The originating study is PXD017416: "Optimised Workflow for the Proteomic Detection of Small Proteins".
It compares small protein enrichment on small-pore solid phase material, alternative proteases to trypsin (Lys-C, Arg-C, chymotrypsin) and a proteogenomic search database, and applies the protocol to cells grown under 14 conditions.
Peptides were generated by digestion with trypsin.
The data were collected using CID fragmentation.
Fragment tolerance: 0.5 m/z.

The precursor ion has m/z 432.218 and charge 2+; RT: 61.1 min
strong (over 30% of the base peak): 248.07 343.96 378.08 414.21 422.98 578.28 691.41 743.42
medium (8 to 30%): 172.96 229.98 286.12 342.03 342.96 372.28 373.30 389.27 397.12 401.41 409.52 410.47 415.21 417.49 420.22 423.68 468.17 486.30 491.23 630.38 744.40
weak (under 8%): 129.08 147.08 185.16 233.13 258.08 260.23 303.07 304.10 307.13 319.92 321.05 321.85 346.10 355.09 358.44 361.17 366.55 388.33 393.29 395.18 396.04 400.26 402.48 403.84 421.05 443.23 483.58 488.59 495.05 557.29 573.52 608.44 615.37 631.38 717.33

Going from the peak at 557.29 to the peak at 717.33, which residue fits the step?
The gap equals 160.04 and corresponds to cysteine (C) with carbamidomethylation, which has a residue mass of 160.03.

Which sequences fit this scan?
(carb)-ELSIAC(cam)K
Confidence: 0.90
Runners-up: none found

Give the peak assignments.
| m/z | ion |
|---|---|
| 129.08 | y(1)-H2O |
| 147.08 | y(1) |
| 172.96 | b(1) |
| 258.08 | a(2) |
| 286.12 | b(2) |
| 307.13 | y(2) |
| 355.09 | b(3)-H2O |
| 361.17 | y(3)-NH3 |
| 378.08 | y(3) |
| 422.98 | precursor-H2O²⁺ |
| 468.17 | b(4)-H2O |
| 486.30 | b(4) |
| 491.23 | y(4) |
| 557.29 | b(5) |
| 578.28 | y(5) |
| 691.41 | y(6) |
| 717.33 | b(6) |